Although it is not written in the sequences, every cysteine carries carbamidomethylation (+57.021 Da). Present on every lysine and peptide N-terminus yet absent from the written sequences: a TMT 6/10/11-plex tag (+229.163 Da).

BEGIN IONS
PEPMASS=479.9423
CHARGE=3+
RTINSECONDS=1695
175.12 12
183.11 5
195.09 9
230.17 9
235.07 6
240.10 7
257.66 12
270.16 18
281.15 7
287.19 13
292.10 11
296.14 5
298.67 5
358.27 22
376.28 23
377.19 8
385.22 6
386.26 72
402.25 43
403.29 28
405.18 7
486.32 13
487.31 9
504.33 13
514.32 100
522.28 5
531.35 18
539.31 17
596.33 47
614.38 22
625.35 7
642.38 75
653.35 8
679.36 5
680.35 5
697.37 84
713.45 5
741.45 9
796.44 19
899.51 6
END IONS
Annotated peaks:
y1 +R: 175.12
y4 +GGL: 402.25
y5 +H: 539.31
y5²⁺: 270.16
y6 +G: 596.33
y6²⁺: 298.67
y7 +T: 697.37
y8 +V: 796.44
b1 +G: 287.19
b2 +V: 386.26
b3 +Q: 514.32
b4 +Q: 642.38
b5 +V: 741.45
b7 +TG: 899.51
y4-NH3: 385.22
y5-NH3: 522.28
y7-H2O: 679.36
y7-NH3: 680.35
b4-NH3: 625.35
a2: 358.27
a3: 486.32
a4: 614.38
a5: 713.45
internal GH: 195.09
internal TGH: 296.14
intact tag: 230.17
Matches:
1. GVQQVTGHGGLR, probability 99%
Modified residues: only the fixed ones
Calculated monoisotopic mass: 1436.8051 Da
Share of listed intensity explained: 80%
Backbone bonds with an ion: 9 of 11
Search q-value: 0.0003
Taxon: Mus musculus
Precursor neutral mass: 1436.805 Da
Order not shown by the fragments: G9-L11

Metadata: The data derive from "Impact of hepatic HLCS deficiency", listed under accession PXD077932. Derived from Mus musculus. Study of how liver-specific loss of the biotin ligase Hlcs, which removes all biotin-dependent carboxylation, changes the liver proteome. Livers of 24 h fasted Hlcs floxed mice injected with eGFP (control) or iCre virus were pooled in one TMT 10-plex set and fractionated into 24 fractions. Experimental condition: run type: fraction series; material: liver; genotype: Hlcs floxed; time: 24 h fasted; tmt mix: eGFP-injected control and iCre-injected Hlcs liver knockout; fraction: 15. Digestion: trypsin. Which instrument and fragmentation? Orbitrap Fusion Lumos and HCD.